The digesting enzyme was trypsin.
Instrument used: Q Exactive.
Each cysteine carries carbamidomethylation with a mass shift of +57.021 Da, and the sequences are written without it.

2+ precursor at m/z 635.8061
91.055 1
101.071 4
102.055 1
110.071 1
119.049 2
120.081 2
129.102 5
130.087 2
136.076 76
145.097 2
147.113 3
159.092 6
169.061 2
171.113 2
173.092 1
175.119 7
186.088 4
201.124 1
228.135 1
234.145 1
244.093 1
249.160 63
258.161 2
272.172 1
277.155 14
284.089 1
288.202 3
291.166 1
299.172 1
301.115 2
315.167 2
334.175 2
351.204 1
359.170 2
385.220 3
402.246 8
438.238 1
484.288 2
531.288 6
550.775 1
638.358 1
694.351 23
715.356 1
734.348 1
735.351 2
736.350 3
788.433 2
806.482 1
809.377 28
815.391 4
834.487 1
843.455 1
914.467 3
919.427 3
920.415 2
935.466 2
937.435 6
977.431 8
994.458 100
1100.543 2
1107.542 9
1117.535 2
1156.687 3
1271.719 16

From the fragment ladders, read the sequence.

For precursor m/z 635.8061 and charge 2+: neutral mass 1269.598 Da.

The y ladder begins at 19.018 (water plus a proton) and is read from the C-terminus:
y1 175.119: +156.101 = R
y2 288.202: +113.083 = L/I
y3 402.246: +114.044 = N
y4 531.288: +129.042 = E
y5 694.351: +163.063 = Y
y6 809.377: +115.026 = D
y7 937.435: +128.058 = Q
y8 994.458: +57.023 = G
y9 1107.542: +113.084 = L/I
Last y ion to MH+: 163.06 = Y

The b ions, taken from the N-terminus, build up from a proton (1.007):
b2 277.155: +276.148 = a gap that fits L/I + Y (order open)
b3 334.175: +57.020 = G

Matched to YLGQDYENLR, 1269.599 Da calc. The steps do not tell L from I, so the letters chosen there are not shown by the ladders.

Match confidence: 99%
Fragment annotation: y8 at 994.458; imm. Y at 136.076; a2 at 249.160; y6 at 809.377; y5 at 694.351; b2 at 277.155; y9 at 1107.542; y8-NH3 at 977.431; y3 at 402.246; y1 at 175.119; y4 at 531.288; y7 at 937.435; int GQ at 186.088; imm. Q at 101.071; y7-H2O at 919.427; y3-NH3 at 385.220; y2 at 288.202; b3 at 334.175; int GQD at 301.115; y7-NH3 at 920.415; int LG at 171.113; imm. E at 102.055; int QD at 244.093; int LGQ at 299.172; int NL at 228.135